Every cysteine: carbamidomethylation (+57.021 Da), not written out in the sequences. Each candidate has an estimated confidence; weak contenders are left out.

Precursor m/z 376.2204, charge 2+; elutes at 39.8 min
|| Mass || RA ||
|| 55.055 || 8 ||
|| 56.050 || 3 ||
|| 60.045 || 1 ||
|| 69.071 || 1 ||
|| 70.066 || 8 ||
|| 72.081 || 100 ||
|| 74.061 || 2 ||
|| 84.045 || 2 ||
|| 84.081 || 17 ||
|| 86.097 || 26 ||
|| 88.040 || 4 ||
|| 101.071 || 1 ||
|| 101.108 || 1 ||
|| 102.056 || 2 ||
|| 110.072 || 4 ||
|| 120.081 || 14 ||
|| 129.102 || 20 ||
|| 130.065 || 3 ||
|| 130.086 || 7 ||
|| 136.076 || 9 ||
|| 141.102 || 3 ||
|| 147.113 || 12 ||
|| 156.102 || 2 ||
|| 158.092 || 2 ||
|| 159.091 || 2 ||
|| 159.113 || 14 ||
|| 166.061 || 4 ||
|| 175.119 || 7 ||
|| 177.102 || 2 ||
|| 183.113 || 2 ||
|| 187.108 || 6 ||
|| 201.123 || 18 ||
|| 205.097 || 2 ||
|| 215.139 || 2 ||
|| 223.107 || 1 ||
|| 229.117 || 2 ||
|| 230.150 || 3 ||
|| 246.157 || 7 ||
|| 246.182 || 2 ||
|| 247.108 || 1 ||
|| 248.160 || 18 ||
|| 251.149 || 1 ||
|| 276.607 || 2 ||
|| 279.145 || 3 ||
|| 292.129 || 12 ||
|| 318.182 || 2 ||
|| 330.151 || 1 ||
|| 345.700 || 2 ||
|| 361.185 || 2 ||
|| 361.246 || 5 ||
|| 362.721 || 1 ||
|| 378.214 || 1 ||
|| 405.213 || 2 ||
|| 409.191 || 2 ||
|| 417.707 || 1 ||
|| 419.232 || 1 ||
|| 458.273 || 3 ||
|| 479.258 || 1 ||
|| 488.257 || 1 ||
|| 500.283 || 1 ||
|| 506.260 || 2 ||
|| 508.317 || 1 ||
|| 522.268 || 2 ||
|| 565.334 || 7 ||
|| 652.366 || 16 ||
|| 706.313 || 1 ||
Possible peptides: {"VSGFITK": "very strong"}
Modified residues: none | Formula: C35H58N8O10 | Calculated mass: 750.4276 Da | Mass error: -1.8 ppm | Intensity explained: 70% | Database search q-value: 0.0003 | Protein: Multidrug resistance protein, AcrA/AcrE family (mtrC, D8DVS2) | Taxon: Segatella baroniae | Observed mass: 750.426 Da | Residues the ladder does not order: none
Peak labels: Imm-S = 60.045; Imm-V = 72.081; Imm-T = 74.061; Imm-K-NH3 = 84.081; Imm-L/I = 86.097; Imm-K = 101.108; Imm-F = 120.081; y1-H2O+ = 129.102; y1-NH3+ = 130.086; y1+ = 147.113; a2+ = 159.113; internal-GF-CO = 177.102; b2+ = 187.108; internal-GF = 205.097; internal-IT = 215.139; y2-H2O+ = 230.150; y2+ = 248.160; internal-SGF = 292.129; internal-GFI = 318.182; y3+ = 361.246; internal-SGFI = 405.213; internal-GFIT = 419.232; y4+ = 508.317; y5+ = 565.334; y6+ = 652.366

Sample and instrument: Sample: Segatella baroniae B14. Recorded for this sample: strain: B14; material: cells; medium: M2-B. The proteins had been digested by trypsin. Note that the data were acquired on Q Exactive HF with HCD fragmentation.